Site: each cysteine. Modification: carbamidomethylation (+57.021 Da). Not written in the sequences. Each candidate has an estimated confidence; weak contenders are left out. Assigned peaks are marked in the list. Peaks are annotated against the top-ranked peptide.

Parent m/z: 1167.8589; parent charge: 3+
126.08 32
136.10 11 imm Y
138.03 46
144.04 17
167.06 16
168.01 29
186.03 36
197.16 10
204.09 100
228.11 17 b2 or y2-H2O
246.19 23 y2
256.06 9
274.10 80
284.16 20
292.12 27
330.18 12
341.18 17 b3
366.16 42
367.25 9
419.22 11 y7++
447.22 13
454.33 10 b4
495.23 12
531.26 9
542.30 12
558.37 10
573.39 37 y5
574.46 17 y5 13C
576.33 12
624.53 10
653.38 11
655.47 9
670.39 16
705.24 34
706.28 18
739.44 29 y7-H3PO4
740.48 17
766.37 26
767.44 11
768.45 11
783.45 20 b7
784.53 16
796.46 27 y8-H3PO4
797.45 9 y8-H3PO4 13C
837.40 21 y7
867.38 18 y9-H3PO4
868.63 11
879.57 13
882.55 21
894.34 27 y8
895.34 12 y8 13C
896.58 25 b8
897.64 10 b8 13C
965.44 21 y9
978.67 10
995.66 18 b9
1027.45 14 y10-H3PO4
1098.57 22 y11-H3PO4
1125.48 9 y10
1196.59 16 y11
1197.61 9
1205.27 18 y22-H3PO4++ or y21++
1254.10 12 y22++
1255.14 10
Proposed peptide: LNLLEEALVPGEYEEPYCSVACAGPS[+79.9663]PTEAR
Match probability: 95%
Mods: phosphorylation on S26
Formula: C148H230N37O55PS2
Precursor error: +0.9 ppm
Explained intensity: 37%
Organism: Homo sapiens
Neutral mass: 3500.555 Da
Order not fixed by the main ion series: L1-L3, E5-A7, P10-V20, P25-S26, P27-E29, A30-R31

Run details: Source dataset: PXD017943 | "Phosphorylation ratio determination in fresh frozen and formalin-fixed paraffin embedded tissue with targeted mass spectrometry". Organism(s): Homo sapiens. The study tests whether targeted parallel reaction monitoring (PRM) can determine phosphorylation ratios of selected phosphosites (AHNAK, CAMK2D, EIF4B, EGFR) in formalin-fixed paraffin-embedded (FFPE) tissue as well as in fresh frozen (FF) tissue. Normal brain and glioblastoma tissues were processed in parallel as FF and FFPE, with stable isotope labelled peptide spikes and repeated processing and injections to assess reproducibility. Conditions of this sample: material: fresh frozen brain tissue; clinical group: normal brain. The spectra were recorded on Orbitrap Fusion Lumos. MS2 resolution: low (0.5 m/z tolerance).